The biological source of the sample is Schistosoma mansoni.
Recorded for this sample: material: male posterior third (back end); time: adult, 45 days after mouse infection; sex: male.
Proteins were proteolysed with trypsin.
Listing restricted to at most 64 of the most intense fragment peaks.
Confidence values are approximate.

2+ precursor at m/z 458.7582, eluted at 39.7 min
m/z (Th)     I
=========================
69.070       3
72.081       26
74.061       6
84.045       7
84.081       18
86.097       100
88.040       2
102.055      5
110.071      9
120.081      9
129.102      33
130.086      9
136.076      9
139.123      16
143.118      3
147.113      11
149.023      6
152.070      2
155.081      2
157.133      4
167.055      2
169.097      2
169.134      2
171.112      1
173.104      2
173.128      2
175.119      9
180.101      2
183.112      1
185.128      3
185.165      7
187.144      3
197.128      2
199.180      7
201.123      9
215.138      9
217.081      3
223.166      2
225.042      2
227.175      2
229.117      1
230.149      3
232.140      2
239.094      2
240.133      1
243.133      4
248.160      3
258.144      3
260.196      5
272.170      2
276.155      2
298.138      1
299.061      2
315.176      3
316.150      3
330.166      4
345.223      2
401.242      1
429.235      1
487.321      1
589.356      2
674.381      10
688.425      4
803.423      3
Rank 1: IESEIIGR (likely)
Annotation:
86.097,imm L/I
674.381,y(6)
215.138,a(2)
175.119,y(1)
84.045,imm E-H2O
102.055,imm E
330.166,b(3)
243.133,b(2)
803.423,y(7)
345.223,y(3)
232.140,y(2)